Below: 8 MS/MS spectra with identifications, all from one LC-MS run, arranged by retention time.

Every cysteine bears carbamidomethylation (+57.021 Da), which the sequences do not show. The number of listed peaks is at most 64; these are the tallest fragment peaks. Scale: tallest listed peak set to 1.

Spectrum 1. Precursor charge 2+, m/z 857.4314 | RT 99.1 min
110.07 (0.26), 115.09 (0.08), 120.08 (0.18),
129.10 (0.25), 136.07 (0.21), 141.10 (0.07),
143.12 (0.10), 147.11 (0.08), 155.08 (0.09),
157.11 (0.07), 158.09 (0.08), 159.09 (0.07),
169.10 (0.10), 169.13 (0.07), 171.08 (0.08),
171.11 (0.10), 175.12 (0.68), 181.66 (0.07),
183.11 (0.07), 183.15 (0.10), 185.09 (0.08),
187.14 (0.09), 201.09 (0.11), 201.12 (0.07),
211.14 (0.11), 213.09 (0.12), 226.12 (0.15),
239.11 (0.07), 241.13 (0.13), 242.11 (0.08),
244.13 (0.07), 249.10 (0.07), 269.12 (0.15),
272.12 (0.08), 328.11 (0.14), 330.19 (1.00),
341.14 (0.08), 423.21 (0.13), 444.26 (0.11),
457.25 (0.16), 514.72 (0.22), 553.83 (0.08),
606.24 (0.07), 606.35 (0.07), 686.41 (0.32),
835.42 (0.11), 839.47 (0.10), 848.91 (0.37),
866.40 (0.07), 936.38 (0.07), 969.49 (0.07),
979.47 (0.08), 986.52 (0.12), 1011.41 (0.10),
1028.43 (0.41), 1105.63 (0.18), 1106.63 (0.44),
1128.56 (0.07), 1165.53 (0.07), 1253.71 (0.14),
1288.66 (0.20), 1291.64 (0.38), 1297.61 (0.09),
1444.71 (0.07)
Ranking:
- REHPTYEDIVGLER	0.90
Mods: none
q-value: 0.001
Assignments:
ion	m/z
immonium H	110.07
immonium Y	136.07
y(1)-H2O	157.11
y(1)-NH3	158.09
y(1)	175.12
b(2)-NH3	269.12
b(3)	423.21
b(8)++	514.72
y(6)	686.41
parent-NH3++	848.91
b(8)-NH3	1011.41
b(8)	1028.43
y(11)	1291.64
b(11)	1297.61

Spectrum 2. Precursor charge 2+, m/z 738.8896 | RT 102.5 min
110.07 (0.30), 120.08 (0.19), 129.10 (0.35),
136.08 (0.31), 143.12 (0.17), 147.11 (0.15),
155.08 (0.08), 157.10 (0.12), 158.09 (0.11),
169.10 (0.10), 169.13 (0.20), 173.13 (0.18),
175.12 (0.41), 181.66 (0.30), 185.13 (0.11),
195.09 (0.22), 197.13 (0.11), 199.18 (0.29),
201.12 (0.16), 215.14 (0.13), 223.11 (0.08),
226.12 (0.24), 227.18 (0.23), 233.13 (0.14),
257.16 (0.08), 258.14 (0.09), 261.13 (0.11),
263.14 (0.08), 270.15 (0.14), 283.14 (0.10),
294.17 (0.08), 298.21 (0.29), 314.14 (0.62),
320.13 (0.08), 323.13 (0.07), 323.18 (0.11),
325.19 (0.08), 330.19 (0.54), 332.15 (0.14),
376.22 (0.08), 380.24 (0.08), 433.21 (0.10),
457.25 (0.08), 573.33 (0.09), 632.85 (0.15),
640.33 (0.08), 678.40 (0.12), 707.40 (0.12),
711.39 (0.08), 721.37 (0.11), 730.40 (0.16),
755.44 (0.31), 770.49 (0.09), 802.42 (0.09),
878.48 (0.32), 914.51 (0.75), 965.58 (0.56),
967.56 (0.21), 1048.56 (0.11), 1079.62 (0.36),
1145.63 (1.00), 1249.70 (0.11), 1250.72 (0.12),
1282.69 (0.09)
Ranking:
- HGHPAVAEAFLATR	0.90
Mods: none
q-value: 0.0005
Assignments:
ion	m/z
immonium H	110.07
immonium F	120.08
y(1)-NH3	158.09
y(1)	175.12
b(2)	195.09
b(3)-H2O	314.14
b(3)	332.15
y(11)++	573.33
y(12)-H2O++	632.85
y(6)	678.40
y(8)	878.48
y(11)	1145.63
y(12)	1282.69

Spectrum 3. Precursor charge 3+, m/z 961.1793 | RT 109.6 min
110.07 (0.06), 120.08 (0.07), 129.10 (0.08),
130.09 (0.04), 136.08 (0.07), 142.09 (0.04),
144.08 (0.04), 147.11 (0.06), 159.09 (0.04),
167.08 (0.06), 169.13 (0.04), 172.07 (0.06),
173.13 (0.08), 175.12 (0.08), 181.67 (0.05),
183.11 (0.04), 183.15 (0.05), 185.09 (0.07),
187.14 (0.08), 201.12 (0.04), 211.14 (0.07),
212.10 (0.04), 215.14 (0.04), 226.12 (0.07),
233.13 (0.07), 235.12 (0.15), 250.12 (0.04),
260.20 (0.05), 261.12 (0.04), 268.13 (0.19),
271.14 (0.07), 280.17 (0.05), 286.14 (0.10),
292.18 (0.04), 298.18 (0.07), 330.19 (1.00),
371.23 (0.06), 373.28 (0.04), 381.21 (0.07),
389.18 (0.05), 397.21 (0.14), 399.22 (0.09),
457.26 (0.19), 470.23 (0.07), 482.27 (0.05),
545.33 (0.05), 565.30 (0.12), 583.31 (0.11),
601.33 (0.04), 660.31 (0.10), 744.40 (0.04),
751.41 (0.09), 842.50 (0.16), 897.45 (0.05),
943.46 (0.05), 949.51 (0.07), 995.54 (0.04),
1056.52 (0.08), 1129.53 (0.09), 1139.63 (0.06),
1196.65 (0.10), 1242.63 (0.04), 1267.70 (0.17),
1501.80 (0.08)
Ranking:
- NGVPSTLTTIPLADPHAGPAEPSIGDLIK	0.90
Mods: none
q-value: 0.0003
Assignments:
ion	m/z
immonium H	110.07
y(1)-H2O	129.10
y(1)-NH3	130.09
a(2)	144.08
y(1)	147.11
b(2)	172.07
y(3)++	187.14
AGP internal	226.12
y(2)	260.20
PST-H2O internal	268.13
b(3)	271.14
PSI-H2O internal	280.17
PST internal	286.14
PSI internal	298.18
y(3)	373.28
PLAD internal	397.21
PSTL internal	399.22
PSIGD internal	470.23
y(5)	545.33
PSIGDL internal	583.31
y(15)++	751.41
y(8)	842.50
y(19)++	949.51
y(11)	1139.63
y(12)	1196.65
y(13)	1267.70
y(15)	1501.80

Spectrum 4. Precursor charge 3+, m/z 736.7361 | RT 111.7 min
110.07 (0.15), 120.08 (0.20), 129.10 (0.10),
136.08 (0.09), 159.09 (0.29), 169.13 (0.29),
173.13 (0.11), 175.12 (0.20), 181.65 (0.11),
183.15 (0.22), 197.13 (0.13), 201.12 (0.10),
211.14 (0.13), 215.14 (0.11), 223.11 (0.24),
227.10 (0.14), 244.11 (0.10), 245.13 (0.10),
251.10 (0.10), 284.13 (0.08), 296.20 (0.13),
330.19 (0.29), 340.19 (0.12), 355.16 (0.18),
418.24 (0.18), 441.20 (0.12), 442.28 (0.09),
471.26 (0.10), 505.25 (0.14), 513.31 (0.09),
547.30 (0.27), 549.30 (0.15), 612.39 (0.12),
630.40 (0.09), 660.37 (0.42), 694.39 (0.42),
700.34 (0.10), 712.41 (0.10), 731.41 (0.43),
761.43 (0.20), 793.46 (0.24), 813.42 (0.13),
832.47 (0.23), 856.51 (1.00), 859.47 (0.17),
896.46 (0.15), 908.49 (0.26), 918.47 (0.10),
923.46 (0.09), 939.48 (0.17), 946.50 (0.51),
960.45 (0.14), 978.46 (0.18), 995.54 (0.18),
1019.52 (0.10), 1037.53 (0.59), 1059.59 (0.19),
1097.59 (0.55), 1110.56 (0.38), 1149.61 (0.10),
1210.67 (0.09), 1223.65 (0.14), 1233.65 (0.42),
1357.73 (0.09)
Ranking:
- IDKNPELEPLLSQAIEAATR	0.90
Mods: none
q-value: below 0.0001
Assignments:
ion	m/z
y(1)	175.12
a(2)	201.12
b(3)-NH3	340.19
y(4)	418.24
b(4)	471.26
y(6)	660.37
y(7)	731.41
y(8)	859.47
b(8)	939.48
y(9)	946.50
y(10)	1059.59
Probably mixed in: SYIDYAMSVIVGR, 2+, precursor 737.38. Ions: b(2) 251.10, y(6) 630.40, y(7) 761.43, y(8) 832.47, y(9) 995.54, y(10) 1110.56, y(11) 1223.65

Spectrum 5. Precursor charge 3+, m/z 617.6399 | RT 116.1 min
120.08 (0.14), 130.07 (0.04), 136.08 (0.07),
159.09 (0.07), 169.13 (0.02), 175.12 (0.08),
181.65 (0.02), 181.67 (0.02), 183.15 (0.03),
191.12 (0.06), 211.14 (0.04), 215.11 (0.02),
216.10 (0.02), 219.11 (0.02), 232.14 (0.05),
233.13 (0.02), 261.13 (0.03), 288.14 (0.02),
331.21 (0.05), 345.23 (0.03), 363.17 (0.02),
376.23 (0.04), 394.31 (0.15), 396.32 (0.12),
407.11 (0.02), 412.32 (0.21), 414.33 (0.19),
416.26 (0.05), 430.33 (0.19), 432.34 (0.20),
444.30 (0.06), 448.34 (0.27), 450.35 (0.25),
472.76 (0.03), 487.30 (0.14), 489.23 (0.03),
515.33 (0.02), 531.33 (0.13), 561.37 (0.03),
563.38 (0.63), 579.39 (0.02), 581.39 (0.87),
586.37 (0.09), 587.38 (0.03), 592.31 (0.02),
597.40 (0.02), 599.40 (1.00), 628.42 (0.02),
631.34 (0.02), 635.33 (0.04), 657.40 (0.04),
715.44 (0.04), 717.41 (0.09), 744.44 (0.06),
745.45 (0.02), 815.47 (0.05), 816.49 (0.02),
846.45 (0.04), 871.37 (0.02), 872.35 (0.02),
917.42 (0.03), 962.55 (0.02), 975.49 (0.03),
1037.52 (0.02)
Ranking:
- TNFFDTYFASAVAAGIR	0.85
Mods: none
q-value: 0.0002
Assignments:
ion	m/z
immonium F	120.08
immonium Y	136.08
y(1)	175.12
b(2)	216.10
y(3)	345.23
b(3)	363.17
y(4)	416.26
y(5)	487.30
y(6)	586.37
y(7)	657.40
y(8)	744.44
y(9)	815.47
b(7)-H2O	871.37
b(7)-NH3	872.35
y(10)	962.55
Probably mixed in: AFPLYDGLEEWSLVGR, 3+, precursor 617.98. Ions: b(2) 219.11, y(2) 232.14, y(3) 331.21, y(4) 444.30, y(5) 531.33, b(5) 592.31, y(6) 717.41, y(7) 846.45, y(8) 975.49

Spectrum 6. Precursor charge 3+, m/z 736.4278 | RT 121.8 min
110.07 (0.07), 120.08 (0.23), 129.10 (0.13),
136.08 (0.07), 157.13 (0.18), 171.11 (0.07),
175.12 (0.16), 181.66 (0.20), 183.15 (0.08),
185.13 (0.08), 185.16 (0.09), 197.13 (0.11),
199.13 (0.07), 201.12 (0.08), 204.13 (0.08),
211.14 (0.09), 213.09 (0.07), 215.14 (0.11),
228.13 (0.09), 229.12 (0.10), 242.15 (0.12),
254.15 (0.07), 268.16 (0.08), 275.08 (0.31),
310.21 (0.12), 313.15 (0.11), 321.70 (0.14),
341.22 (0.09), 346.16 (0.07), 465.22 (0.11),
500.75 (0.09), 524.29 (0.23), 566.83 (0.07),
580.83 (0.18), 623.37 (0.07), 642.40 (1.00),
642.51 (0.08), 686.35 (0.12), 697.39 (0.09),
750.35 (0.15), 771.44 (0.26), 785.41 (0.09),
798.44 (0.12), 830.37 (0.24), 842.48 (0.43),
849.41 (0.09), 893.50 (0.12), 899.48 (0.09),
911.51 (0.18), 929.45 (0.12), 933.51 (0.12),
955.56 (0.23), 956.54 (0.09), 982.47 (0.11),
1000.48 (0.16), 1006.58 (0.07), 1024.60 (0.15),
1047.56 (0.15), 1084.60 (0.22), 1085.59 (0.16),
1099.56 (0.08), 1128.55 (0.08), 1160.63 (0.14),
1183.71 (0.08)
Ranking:
- LTLVEGAGGLLVELAEPGVTLR	0.90
Mods: none
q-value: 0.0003
Assignments:
ion	m/z
y(1)	175.12
b(2)-H2O	197.13
b(2)	215.14
GGL internal	228.13
PGV internal	254.15
b(3)-H2O	310.21
y(6)++	321.70
GGLL internal	341.22
y(6)	642.40
y(7)	771.44
b(9)	798.44
y(8)	842.48
b(10)-H2O	893.50
b(10)	911.51
y(9)	955.56
b(11)-H2O	1006.58
b(11)	1024.60
y(10)	1084.60

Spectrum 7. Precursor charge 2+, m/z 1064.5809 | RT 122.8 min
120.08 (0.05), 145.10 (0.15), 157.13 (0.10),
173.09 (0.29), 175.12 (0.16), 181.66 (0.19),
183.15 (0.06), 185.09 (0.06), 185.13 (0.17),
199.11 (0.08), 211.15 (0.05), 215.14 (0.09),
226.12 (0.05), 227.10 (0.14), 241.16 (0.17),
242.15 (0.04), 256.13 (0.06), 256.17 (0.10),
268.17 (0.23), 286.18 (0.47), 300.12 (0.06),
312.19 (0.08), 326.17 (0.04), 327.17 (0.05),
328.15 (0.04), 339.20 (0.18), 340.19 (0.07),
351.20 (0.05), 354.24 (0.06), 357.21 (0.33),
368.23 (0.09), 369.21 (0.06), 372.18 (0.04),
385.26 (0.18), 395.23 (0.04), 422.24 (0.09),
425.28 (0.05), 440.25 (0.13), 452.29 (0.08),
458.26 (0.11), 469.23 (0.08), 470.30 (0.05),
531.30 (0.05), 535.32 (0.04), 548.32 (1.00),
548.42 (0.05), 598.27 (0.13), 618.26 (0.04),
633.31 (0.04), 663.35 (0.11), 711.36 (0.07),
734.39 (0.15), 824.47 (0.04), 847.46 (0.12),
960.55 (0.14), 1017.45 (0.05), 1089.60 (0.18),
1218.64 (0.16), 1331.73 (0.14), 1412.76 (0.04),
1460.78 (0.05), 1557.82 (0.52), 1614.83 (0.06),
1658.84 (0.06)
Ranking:
- TALALTPEIEELLADYPLR	0.99
Mods: none
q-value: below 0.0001
Assignments:
ion	m/z
a(2)	145.10
AL-CO internal	157.13
b(2)	173.09
y(1)	175.12
PL-CO internal	183.15
AL internal	185.13
TP internal	199.11
PL internal	211.15
LT internal	215.14
PE internal	227.10
ALA internal	256.17
b(3)-H2O	268.17
b(3)	286.18
LTP internal	312.19
TPE internal	328.15
b(4)-H2O	339.20
b(4)	357.21
y(3)-NH3	368.23
EIE internal	372.18
y(3)	385.26
b(5)-H2O	452.29
PEIE internal	469.23
b(5)	470.30
y(4)-NH3	531.30
y(4)	548.32
PEIEE internal	598.27
y(5)	663.35
PEIEEL internal	711.36
y(6)	734.39
y(7)	847.46
y(8)	960.55
y(9)	1089.60
y(10)	1218.64
y(11)	1331.73
y(12)	1460.78
y(13)	1557.82
y(14)	1658.84

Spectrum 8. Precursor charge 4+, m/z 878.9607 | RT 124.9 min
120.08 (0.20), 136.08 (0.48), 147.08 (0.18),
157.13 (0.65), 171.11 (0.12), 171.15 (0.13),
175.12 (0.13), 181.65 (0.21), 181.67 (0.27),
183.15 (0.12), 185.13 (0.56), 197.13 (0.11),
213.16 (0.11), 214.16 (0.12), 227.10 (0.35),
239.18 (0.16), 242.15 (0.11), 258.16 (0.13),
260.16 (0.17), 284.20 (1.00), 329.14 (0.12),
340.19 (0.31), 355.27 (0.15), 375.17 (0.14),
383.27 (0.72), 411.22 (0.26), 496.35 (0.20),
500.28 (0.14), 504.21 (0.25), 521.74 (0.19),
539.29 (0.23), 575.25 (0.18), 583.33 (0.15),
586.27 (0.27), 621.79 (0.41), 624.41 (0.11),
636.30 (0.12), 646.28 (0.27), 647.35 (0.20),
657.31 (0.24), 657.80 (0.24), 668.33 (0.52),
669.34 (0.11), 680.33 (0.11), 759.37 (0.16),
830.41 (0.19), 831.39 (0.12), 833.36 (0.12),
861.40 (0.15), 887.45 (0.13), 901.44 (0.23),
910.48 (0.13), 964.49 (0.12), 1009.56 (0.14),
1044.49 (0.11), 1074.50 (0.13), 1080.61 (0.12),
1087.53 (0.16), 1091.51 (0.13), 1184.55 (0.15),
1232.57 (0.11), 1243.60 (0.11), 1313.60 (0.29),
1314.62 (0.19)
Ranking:
- AIVVIGADGNVAYTELVPEIAQEPNYEAALAALGA	0.90
Mods: none
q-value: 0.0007
Assignments:
ion	m/z
immonium Y	136.08
y(2)	147.08
a(2)	157.13
b(2)	185.13
y(3)-H2O	242.15
y(3)	260.16
b(3)	284.20
AQE internal	329.14
PEI internal	340.19
a(4)	355.27
PNY internal	375.17
b(4)	383.27
PEIA internal	411.22
b(5)	496.35
EPNY internal	504.21
PEIAQ internal	539.29
PNYEA internal	575.25
b(7)	624.41
PNYEAA internal	646.28
PEIAQE internal	668.33
b(10)	910.48
b(11)	1009.56
b(12)	1080.61

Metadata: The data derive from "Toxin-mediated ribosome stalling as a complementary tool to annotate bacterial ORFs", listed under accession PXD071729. Sample origin: Mycobacterium tuberculosis H37Rv. Proteins were digested with trypsin. The mass spectrometer was Orbitrap Eclipse.